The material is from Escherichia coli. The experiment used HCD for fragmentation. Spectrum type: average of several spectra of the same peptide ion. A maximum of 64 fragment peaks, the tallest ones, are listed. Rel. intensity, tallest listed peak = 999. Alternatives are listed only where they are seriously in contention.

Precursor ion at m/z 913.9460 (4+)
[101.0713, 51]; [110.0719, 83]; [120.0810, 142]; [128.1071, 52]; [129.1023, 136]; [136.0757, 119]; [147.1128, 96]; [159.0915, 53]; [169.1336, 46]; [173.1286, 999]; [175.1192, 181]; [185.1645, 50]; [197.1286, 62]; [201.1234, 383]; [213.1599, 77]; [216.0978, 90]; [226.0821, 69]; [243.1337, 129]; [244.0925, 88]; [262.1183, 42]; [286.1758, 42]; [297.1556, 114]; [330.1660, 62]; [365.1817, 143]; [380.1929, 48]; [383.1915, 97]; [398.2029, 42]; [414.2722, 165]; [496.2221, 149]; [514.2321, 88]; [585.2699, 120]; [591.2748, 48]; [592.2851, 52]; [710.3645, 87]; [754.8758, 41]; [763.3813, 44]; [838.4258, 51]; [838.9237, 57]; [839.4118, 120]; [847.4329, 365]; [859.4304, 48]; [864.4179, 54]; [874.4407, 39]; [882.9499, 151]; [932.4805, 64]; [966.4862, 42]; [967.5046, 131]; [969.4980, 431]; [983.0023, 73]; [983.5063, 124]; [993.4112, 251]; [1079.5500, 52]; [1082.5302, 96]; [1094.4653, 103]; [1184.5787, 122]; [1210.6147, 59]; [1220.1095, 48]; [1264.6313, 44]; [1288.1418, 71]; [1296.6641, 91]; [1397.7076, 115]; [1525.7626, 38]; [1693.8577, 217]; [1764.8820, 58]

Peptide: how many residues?
It contains 33 residues.

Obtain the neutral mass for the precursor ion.
A neutral mass of 3651.755 Da follows from (m/z − 1.00728) × 4.

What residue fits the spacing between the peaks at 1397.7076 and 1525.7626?
Observed 128.0550, residue mass 128.0586, matched to glutamine (Q).

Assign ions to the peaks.
* 175.1192 = y1
* 710.3645 = y5
* 839.4118 = y6
* 967.5046 = y7
* 1082.5302 = y8
* 592.2851 = y9(2+)
* 1296.6641 = y10
* 1397.7076 = y11
* 1525.7626 = y12
* 763.3813 = y12(2+)
* 1693.8577 = y14
* 847.4329 = y14(2+)
* 1764.8820 = y15
* 882.9499 = y15(2+)
* 932.4805 = y16(2+)
* 983.0023 = y17(2+)
* 1288.1418 = y23(2+)
* 201.1234 = b2
* 330.1660 = b3
* 591.2748 = b5
* 754.8758 = y12-NH3(2+)
* 838.4258 = y14-H2O(2+)
* 838.9237 = y14-NH3(2+)
* 874.4407 = y15-NH3(2+)
* 1210.6147 = y22-H2O(2+)
* 173.1286 = a2
* 216.0978 = internal EN-CO
* 226.0821 = internal EN-H2O
* 243.1337 = internal IE
* 244.0925 = internal EN
* 262.1183 = internal NF
* 297.1556 = internal PAQ
* 398.2029 = internal PAQT
* 101.0713 = immonium Q
* 110.0719 = immonium H
* 120.0810 = immonium F
* 136.0757 = immonium Y
* 983.5063 = y17(2+) 13C

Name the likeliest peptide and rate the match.
SIENFDAMGIHTGDSITVAPAQTLTDKEYQIMR
ID confidence: 99%

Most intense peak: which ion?
m/z: 173.1286 | Ion: a2 | Description: the first 2 residues (SI), charge 1+, minus CO